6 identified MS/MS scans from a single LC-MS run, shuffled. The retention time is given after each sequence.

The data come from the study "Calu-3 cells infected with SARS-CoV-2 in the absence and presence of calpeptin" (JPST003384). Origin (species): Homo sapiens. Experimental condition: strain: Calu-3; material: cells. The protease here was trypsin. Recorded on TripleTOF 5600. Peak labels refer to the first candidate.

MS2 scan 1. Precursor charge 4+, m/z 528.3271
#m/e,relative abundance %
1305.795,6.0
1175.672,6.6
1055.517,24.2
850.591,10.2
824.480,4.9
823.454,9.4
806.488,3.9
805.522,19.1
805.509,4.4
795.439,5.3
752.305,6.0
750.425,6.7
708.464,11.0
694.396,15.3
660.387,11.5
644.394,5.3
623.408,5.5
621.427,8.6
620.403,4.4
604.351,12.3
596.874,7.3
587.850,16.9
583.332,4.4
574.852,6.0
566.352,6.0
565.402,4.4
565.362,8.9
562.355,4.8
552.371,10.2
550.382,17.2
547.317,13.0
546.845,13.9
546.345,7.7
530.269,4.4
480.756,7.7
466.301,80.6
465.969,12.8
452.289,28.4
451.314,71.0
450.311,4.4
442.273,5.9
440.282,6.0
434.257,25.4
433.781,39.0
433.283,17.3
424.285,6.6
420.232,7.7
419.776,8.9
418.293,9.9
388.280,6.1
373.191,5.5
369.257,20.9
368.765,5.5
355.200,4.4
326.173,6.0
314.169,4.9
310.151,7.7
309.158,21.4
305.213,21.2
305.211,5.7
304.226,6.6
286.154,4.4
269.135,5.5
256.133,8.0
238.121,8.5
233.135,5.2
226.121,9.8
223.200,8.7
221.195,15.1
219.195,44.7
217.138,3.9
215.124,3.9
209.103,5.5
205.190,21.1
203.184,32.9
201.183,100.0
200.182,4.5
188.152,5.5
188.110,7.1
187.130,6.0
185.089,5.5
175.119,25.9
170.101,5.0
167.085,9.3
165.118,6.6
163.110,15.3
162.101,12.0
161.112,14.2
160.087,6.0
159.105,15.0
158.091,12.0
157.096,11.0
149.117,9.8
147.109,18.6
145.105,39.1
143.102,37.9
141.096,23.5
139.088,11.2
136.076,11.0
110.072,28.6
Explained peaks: 305.213 (intact tag); 433.781 (b2++); 434.257 (b1); 451.314 (y1); 546.345 (b4++); 550.382 (y2); 587.850 (b5-H2O++); 621.427 (y3); 644.394 (b6-H2O++); 708.464 (y4); 805.509 (y5); 1175.672 (b5-NH3); 1305.795 (b6)
Call: [+304.2054]-EK[+304.2054]PQTLPSAVK[+304.2054] - 0.99
tR = 31.8 min

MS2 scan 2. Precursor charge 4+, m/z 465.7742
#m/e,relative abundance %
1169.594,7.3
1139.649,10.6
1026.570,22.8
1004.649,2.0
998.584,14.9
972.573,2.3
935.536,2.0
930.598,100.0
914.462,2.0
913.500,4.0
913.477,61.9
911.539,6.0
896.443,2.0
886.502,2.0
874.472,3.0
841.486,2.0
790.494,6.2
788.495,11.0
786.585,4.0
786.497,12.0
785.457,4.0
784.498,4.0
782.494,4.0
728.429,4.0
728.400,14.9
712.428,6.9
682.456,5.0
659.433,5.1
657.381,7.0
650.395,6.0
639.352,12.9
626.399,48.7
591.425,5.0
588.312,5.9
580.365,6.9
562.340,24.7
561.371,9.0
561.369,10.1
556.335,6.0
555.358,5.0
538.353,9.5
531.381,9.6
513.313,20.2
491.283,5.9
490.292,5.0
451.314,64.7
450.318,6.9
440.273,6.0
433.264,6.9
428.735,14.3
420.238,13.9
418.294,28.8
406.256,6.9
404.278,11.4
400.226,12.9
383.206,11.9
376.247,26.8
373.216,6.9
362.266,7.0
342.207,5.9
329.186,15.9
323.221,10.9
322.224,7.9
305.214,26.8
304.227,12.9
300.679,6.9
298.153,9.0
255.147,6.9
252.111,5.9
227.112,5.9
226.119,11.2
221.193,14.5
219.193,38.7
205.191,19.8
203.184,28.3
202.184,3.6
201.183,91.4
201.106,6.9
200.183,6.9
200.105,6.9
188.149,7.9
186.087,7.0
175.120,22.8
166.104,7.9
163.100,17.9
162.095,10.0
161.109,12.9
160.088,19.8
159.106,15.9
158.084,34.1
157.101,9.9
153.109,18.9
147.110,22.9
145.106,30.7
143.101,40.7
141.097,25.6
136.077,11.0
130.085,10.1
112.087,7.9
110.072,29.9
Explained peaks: 110.072 (Imm-H); 300.679 (b3++); 305.214 (intact tag); 329.186 (b4++); 376.247 (b1); 428.735 (b6++); 451.314 (y1); 513.313 (b2); 561.369 (y2-H2O); 562.340 (y2-NH3); 639.352 (b4-H2O); 728.400 (b5); 896.443 (b7-NH3); 913.477 (b7); 930.598 (y6-NH3); 1004.649 (y7); 1026.570 (b8); 1139.649 (b9)
Call: [+304.2054]-AHSGAQGLLAAQK[+304.2054] - 0.90
tR = 30.1 min

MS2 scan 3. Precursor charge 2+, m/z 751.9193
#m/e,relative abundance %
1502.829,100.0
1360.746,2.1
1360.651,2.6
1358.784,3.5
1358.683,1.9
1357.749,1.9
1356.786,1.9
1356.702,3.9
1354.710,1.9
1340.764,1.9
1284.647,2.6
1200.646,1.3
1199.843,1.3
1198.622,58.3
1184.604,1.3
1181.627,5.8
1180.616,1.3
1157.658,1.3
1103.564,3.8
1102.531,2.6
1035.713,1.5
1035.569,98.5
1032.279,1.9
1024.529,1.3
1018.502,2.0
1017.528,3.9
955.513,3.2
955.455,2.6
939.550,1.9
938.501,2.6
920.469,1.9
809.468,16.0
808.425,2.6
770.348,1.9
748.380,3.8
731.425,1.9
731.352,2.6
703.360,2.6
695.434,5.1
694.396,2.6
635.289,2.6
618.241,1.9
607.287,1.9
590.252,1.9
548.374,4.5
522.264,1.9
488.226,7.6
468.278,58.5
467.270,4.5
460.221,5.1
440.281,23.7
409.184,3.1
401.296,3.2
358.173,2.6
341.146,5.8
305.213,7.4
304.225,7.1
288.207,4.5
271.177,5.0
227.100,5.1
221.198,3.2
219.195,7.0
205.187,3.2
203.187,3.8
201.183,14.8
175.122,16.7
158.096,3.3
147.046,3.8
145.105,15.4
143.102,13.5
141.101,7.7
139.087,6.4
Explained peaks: 158.096 (y1-NH3); 175.122 (y1); 271.177 (y2-NH3); 288.207 (y2); 305.213 (intact tag); 341.146 (int PEN); 401.296 (y3); 440.281 (a1); 468.278 (b1); 635.289 (int PENFF); 695.434 (y5); 808.425 (b4); 809.468 (y6); 938.501 (y7); 1035.569 (y8); 1102.531 (b6); 1198.622 (b7-NH3)
Call: [+304.2054]-YPENFFLLR - 0.99
tR = 52.9 min

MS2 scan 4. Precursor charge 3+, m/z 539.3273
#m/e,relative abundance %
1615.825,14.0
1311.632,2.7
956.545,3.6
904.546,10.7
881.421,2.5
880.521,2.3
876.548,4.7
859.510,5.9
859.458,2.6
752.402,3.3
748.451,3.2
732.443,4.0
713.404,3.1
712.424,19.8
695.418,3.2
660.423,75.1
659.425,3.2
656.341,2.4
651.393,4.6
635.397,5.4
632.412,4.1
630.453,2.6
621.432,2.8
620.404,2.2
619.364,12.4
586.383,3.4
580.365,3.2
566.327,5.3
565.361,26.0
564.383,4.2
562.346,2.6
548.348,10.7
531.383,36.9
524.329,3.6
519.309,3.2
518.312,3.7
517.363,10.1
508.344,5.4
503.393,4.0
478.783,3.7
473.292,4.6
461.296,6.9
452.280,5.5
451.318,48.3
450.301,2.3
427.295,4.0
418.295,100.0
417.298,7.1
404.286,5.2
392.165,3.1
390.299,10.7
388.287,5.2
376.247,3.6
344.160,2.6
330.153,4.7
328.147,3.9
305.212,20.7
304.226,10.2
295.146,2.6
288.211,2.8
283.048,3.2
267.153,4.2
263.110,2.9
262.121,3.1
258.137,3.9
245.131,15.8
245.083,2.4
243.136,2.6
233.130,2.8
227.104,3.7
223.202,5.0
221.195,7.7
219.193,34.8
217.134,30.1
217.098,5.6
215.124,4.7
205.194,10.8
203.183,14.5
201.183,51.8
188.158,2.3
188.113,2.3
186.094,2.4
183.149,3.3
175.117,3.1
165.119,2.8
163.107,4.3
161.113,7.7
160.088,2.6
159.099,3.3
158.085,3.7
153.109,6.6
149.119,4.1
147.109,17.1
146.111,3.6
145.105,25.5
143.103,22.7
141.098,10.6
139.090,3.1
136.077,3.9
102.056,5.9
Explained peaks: 102.056 (Imm-E); 305.212 (intact tag); 390.299 (a1); 418.295 (b1); 451.318 (y1); 478.783 (y5++); 503.393 (a2); 531.383 (b2); 565.361 (y2); 660.423 (b3); 712.424 (y3); 859.510 (y4); 876.548 (a5); 904.546 (b5); 956.545 (y5)
Call: [+304.2054]-LIEPFFNK[+304.2054] - 0.99
tR = 50.7 min

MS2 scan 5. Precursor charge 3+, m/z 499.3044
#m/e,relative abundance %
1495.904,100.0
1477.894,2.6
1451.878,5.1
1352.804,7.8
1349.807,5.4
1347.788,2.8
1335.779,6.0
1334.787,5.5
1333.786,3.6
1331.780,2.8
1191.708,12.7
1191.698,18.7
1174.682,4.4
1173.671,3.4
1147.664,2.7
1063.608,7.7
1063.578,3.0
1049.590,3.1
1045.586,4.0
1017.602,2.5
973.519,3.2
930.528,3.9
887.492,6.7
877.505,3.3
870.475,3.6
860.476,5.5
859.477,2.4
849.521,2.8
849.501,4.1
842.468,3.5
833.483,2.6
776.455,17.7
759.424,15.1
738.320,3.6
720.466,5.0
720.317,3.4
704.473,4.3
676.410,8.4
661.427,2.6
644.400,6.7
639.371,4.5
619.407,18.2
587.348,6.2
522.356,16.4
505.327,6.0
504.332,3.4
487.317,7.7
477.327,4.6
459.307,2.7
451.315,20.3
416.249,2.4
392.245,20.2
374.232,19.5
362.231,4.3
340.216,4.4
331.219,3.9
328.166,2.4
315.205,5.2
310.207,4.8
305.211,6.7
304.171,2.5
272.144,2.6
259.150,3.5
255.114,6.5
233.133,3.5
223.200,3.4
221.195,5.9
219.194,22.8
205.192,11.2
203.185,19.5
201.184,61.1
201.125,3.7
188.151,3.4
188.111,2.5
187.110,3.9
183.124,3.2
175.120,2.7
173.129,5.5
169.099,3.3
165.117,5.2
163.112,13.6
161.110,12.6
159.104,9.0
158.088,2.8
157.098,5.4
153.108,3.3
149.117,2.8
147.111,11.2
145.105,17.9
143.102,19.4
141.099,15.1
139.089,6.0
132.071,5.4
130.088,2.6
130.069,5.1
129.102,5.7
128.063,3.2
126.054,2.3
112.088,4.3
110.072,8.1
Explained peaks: 112.088 (Imm-R-NH3); 305.211 (intact tag); 310.207 (y3++); 331.219 (b3++); 392.245 (b1); 451.315 (y1); 477.327 (a2); 487.317 (b2-H2O); 505.327 (b2); 522.356 (y2); 619.407 (y3); 644.400 (b3-NH3); 661.427 (b3); 759.424 (b4-NH3); 776.455 (b4); 860.476 (b5-NH3); 877.505 (b5); 1017.602 (a7); 1045.586 (b7); 1495.904 (precursor)
Call: [+304.2054]-SIRDTPAK[+304.2054] - 0.99
tR = 24.7 min

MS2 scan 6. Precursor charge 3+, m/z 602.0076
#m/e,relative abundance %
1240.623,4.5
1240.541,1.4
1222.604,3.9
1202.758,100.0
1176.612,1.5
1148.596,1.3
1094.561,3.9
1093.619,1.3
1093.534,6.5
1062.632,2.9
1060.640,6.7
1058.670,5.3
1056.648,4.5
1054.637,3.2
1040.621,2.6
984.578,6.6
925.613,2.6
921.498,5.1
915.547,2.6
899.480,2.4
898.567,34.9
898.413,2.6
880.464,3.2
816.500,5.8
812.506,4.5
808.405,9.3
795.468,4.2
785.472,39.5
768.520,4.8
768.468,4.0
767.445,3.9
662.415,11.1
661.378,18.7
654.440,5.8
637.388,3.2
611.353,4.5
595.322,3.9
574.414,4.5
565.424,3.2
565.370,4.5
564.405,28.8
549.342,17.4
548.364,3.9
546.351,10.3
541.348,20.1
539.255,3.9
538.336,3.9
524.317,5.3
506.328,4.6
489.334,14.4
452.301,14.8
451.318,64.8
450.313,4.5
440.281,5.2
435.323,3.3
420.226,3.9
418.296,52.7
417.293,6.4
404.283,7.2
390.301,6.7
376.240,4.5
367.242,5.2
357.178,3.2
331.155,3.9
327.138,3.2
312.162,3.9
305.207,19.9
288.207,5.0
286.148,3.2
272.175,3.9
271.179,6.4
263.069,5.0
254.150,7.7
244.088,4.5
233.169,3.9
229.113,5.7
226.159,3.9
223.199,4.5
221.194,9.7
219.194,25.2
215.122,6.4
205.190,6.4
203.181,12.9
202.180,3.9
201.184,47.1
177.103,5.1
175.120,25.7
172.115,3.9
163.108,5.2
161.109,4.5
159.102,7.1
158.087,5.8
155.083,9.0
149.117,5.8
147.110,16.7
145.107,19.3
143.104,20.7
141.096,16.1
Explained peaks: 226.159 (y1++); 376.240 (y4-NH3++); 390.301 (a1); 418.296 (b1); 420.226 (y8+++); 451.318 (y1); 546.351 (b2); 564.405 (y2); 661.378 (b3); 808.405 (b4); 921.498 (b5); 1093.534 (b7); 1176.612 (b8-CH4SO); 1222.604 (b8-H2O); 1240.623 (b8)
Call: [+304.2054]-LQDM[+15.9949]LDGFIK[+304.2054] - 0.99
tR = 48.0 min